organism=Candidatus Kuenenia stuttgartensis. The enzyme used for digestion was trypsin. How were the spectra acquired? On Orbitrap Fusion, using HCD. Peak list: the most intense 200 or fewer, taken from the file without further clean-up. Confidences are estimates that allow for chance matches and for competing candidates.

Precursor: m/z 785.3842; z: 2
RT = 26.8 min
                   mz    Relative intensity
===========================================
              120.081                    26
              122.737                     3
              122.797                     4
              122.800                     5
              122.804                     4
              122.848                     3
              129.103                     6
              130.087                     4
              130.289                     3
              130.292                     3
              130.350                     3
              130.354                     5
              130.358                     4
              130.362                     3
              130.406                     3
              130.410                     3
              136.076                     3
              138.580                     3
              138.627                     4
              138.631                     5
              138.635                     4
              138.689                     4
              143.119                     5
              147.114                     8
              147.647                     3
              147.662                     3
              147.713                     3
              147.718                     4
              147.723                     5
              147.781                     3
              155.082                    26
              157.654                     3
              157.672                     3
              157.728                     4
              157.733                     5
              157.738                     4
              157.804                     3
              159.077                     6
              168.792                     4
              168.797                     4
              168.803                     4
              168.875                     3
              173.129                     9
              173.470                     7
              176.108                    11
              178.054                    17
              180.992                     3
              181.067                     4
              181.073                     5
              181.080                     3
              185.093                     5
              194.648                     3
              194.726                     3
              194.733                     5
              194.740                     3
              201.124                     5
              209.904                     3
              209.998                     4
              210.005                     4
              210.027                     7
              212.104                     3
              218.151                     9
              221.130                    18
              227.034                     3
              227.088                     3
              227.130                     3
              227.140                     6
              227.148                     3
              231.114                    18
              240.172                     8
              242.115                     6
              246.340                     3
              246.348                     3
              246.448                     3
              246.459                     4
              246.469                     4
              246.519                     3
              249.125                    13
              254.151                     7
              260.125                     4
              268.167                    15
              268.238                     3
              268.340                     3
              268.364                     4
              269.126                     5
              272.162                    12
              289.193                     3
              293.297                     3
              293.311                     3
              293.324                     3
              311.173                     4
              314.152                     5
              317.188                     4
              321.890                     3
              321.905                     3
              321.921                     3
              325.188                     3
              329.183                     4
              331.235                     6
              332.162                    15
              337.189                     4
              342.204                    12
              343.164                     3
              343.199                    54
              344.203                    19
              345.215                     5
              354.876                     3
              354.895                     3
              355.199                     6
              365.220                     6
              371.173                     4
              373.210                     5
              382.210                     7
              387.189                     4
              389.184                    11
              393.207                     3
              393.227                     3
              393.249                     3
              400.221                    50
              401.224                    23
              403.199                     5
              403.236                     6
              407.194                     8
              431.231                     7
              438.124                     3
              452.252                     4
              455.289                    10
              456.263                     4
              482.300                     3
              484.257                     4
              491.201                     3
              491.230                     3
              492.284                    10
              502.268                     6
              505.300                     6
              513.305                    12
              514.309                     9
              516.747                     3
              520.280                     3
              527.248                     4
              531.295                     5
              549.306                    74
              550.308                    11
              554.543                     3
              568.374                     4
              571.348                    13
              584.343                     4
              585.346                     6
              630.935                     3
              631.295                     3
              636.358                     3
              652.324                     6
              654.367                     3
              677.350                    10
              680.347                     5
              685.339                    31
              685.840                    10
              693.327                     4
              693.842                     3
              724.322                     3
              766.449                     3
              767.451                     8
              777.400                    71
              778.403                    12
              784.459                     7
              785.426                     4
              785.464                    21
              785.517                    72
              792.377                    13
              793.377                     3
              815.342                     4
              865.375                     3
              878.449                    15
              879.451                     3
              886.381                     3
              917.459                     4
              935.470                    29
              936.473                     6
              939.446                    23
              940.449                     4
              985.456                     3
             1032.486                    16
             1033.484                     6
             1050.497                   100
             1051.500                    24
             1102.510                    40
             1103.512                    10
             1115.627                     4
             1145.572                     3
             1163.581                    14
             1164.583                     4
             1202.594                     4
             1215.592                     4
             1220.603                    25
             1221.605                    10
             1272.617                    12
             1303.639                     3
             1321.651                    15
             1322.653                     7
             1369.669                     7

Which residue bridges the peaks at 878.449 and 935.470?
The separation is 57.021, consistent with glycine (G) at residue mass 57.021.

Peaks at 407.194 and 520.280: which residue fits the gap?
Subtraction gives 113.086, which matches the residue mass of leucine or isoleucine (L/I) (113.084).

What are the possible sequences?
FTTGLN[Deamidated]GTPMPSFAK
Confidence: 99%

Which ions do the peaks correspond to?
F immonium (120.08), y_1-H2O (129.10), y_1-NH3 (130.09), y_1 (147.11), internal-TG (159.08), internal-PS (185.09), y_2-NH3 (201.12), y_2 (218.15), a_2 (221.13), b_2-H2O (231.11), internal-TTG-H2O (242.12), b_2 (249.13), internal-TGL-H2O (254.15), internal-TTG (260.13), internal-TGL (272.16), b_3-H2O (332.16), internal-GLN[Deamidated]G (343.16), y_3 (365.22), internal-TTGL (373.21), internal-TGLN[Deamidated] (387.19), b_4-H2O (389.18), internal-PSFA (403.20), b_4 (407.19), y_4 (452.25), a_5 (492.28), b_5-H2O (502.27), y_10-H2O++ (516.75), b_5 (520.28), y_5-H2O (531.30), y_5 (549.31), y_5 iso1 (550.31), internal-PMPSFA (631.30), y_13-H2O++ (652.32), y_6 (680.35), y_7 (777.40), y_7 iso1 (778.40), y_8 (878.45), y_8 iso1 (879.45), y_9-H2O (917.46), y_9 (935.47), y_9 iso1 (936.47), y_10-H2O (1032.49), y_10-H2O iso1 (1033.48), y_10 (1050.50), y_10 iso1 (1051.50), y_11-H2O (1145.57), y_11 (1163.58), y_11 iso1 (1164.58), y_12-H2O (1202.59), y_12 (1220.60), y_12 iso1 (1221.61), y_13-H2O (1303.64), y_13 (1321.65), y_13 iso1 (1322.65)

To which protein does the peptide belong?
C-type diheme-containing protein (KsCSTR_49500, Q1PVE1, Kuenenia stuttgartiensis), residues 221 to 235.

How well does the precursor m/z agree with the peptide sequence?
By calculation the m/z is 785.3845, which means an error of -0.4 ppm.

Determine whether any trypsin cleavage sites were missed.
Count: 0.

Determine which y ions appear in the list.
y1, y2, y3, y4, y5, y6, y7, y8, y9, y10, y11, y12 and y13.